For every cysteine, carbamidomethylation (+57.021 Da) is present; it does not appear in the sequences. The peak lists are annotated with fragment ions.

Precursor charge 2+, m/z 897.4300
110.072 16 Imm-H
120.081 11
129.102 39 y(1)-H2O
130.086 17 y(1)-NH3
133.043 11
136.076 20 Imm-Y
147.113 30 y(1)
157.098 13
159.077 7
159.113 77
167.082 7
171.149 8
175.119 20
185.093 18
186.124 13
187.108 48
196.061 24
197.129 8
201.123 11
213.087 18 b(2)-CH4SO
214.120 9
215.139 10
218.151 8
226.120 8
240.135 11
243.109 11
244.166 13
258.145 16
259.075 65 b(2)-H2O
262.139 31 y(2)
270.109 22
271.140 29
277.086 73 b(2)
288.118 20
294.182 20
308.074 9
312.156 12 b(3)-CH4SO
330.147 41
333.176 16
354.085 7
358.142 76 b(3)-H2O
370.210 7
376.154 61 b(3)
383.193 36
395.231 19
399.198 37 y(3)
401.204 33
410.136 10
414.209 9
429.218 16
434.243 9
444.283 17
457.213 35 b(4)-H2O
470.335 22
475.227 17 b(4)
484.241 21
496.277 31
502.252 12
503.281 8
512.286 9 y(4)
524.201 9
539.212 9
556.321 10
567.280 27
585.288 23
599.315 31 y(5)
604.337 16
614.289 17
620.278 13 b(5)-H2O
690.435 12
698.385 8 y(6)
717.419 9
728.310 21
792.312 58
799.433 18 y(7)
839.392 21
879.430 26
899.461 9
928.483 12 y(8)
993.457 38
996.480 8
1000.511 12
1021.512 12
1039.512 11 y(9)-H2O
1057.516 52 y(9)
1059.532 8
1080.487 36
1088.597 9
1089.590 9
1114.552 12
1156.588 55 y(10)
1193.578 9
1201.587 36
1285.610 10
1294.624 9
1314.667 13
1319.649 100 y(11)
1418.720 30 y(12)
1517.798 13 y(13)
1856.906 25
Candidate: EM[+15.9949]VVYVEETVSLHDK [90%]
Modified residues: oxidation on M2; Elemental formula: C78H124N18O28S; Mass error: -5.5 ppm; Matched intensity: 41%; Bonds covered: 13 of 14

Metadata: Organisms in this study: Spodoptera frugiperda and Trichoplusia ni. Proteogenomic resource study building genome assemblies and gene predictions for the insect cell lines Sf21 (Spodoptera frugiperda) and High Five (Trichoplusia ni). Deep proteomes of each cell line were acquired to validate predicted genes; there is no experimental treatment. Sample details: strain: Sf21; material: cells; extract: tryptic peptides, high pH reversed-phase prefractionated; method: MaxQuant Andromeda peak list, HCD FTMS. Enzyme: trypsin. The software merged each recognised isotope cluster into one peak at charge 1.